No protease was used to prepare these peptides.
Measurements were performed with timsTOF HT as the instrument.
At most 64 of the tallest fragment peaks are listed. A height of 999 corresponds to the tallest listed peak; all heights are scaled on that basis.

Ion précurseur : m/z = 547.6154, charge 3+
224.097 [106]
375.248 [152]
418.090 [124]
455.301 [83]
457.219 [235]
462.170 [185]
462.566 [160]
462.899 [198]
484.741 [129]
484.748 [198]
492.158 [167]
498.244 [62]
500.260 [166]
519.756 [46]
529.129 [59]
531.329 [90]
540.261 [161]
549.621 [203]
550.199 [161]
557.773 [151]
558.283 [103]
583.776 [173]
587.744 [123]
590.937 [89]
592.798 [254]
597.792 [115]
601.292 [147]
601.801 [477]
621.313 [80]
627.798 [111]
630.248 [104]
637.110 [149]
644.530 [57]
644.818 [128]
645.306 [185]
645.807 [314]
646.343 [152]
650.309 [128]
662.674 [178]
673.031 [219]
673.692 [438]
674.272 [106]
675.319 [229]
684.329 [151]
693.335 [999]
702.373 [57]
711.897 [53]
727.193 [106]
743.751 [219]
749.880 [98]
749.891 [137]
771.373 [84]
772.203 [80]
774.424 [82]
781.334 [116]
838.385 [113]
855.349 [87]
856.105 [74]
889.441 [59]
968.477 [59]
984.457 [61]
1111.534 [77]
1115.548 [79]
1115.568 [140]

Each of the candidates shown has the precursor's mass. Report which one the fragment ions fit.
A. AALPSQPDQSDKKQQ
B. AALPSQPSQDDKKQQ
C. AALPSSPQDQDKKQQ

Chosen: C (AALPSSPQDQDKKQQ).

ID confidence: 0.99
Fragment annotation: 500.26 -> y13+++, 531.33 -> y4, 557.77 -> y9++, 601.29 -> y10++, 644.82 -> y11++, 646.34 -> y5, 684.33 -> y12-H2O++, 693.34 -> y12++, 749.88 -> y13++, 774.42 -> y6, 889.44 -> y7